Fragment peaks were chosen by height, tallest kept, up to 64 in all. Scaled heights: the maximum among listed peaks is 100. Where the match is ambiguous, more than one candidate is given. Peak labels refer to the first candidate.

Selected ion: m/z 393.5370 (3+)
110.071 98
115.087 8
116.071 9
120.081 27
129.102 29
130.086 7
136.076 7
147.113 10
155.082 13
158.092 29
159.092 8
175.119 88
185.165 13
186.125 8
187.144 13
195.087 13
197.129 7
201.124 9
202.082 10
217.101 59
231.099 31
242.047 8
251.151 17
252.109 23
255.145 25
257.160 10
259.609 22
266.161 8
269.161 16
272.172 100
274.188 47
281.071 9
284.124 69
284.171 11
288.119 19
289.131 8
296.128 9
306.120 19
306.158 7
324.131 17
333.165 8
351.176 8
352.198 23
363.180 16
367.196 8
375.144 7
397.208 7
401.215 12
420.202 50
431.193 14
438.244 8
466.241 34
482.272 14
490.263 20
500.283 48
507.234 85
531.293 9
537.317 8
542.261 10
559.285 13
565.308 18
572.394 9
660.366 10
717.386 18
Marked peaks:
175.119	y1 +R
306.158	y2 +M
363.180	y3 +G
420.202	y4 +G
507.234	y5 +S
559.285	b5
158.092	y1-NH3
289.131	y2-NH3
542.261	b5-NH3
531.293	a5
202.082	int(SGG)
284.124	int(PGE)
397.208	int(PGEI)
431.193	int(FPGE)
120.081	imm F
Possible identities:
1. KFPGEISGGMR (almost certain)
PTMs: none
Elemental formula: C51H83N15O15S
Monoisotopic mass: 1177.5914 Da
Mass error: -1.9 ppm
Share of listed intensity explained: 32%
Cleavages seen: 6 of 10
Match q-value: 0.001
Taxon: Mycobacterium tuberculosis
Likely co-fragmented peptide: TIHNVLVEPR, 3+, precursor 393.23. Ions: y2 272.172, b3 352.198, y3 401.215, b4 466.241, y4 500.283, b5 565.308

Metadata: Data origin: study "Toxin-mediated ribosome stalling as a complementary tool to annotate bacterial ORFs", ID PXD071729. Species: Mycobacterium tuberculosis H37Rv. The sample was digested using trypsin. Instrument for these spectra: Orbitrap Eclipse.